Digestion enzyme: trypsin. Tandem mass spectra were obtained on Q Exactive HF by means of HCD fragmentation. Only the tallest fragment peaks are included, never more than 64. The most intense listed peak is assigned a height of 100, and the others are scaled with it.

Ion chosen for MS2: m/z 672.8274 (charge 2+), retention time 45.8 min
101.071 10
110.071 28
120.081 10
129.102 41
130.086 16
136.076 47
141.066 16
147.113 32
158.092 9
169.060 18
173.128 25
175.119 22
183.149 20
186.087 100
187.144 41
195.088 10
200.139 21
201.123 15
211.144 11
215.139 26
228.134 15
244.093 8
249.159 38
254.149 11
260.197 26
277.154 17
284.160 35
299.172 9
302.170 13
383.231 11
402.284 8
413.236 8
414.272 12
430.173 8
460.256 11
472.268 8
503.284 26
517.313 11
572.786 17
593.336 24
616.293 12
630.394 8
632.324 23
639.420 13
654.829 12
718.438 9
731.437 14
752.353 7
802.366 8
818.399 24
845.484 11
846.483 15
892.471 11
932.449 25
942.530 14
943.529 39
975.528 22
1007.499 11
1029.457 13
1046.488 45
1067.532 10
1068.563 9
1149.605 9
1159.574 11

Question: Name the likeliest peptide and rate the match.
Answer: ANINNWENELK (prob. 90%)

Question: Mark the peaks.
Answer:
147.11	y1
260.20	y2
503.28	y4
632.32	y5
818.40	y6
932.45	y7
1046.49	y8
1159.57	y9
186.09	b2
299.17	b3
129.10	y1-H2O
130.09	y1-NH3
1029.46	y8-NH3
169.06	b2-NH3
158.09	a2
430.17	int. NWE